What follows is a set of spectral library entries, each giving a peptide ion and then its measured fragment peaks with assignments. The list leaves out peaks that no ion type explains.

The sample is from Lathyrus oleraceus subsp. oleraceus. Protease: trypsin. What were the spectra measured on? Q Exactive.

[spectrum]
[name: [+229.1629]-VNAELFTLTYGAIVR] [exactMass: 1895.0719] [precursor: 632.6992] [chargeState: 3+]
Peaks
120.081,0.51 Imm-F
136.076,0.12 Imm-Y
175.119,0.20 y1+
185.129,0.02 internal AI
187.144,0.10 internal TL-CO
197.129,0.03 internal TL-H2O
215.139,0.04 internal TL
221.128,0.02 internal FT-CO
230.170,0.23 intact tag
231.113,0.06 internal FT-H2O
237.123,0.07 internal TY-CO
242.150,0.06 internal GAI
249.123,0.04 internal FT
257.161,0.08 y2-NH3+
265.119,0.02 internal TY
274.187,0.03 y2+
292.129,0.09 internal YGA
301.243,0.06 a1+
322.140,0.06 internal TYG
329.238,0.14 b1+
370.245,0.02 y3-NH3+
393.177,0.06 internal TYGA
443.282,0.19 b2+
458.308,0.04 y4+
486.323,0.12 a3+
514.319,0.28 b3+
515.329,0.18 y5+
615.365,0.17 a4+
643.361,1.00 b4+
678.393,0.24 y6+
728.451,0.08 a5+
756.446,0.50 b5+
779.441,0.32 y7+
875.520,0.03 a6+
892.526,0.11 y8+
903.516,0.13 b6+
986.551,0.12 b7-H2O+
993.575,0.08 y9+
1004.562,0.03 b7+
Match confidence: 99%

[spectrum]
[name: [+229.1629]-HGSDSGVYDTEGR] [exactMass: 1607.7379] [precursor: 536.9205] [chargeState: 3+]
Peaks
112.087,0.06 Imm-R-NH3
136.076,0.82 Imm-Y
158.092,0.20 y1-NH3+
175.119,0.18 y1+
199.072,0.05 internal DT-H2O
203.103,0.05 internal TE-CO
215.114,0.14 y2-NH3+
217.082,0.05 internal DT
230.170,0.38 intact tag
231.097,0.06 internal TE
232.140,0.53 y2+
251.103,0.09 internal YD-CO
279.098,0.15 internal YD
339.234,0.29 a1+
361.183,0.14 y3+
362.135,0.04 internal YDT-H2O
367.229,0.62 b1+
380.146,0.04 internal YDT
396.255,0.11 a2+
424.250,0.28 b2+
445.203,0.04 y4-NH3+
462.231,0.82 y4+
483.288,0.18 a3+
493.271,0.14 b3-H2O+
511.282,0.36 b3+
559.246,0.07 y5-H2O+
560.229,0.05 y5-NH3+
577.258,0.54 y5+
608.302,0.17 b4-H2O+
626.309,0.96 b4+
685.347,0.16 a5+
695.331,0.46 b5-H2O+
713.342,0.36 b5+
722.310,0.04 y6-H2O+
723.296,0.05 y6-NH3+
740.320,0.60 y6+
742.370,0.20 a6+
752.353,0.58 b6-H2O+
770.363,1.00 b6+
839.392,0.04 y7+
841.438,0.21 a7+
869.429,0.07 b7+
896.412,0.05 y8+
Match confidence: 99%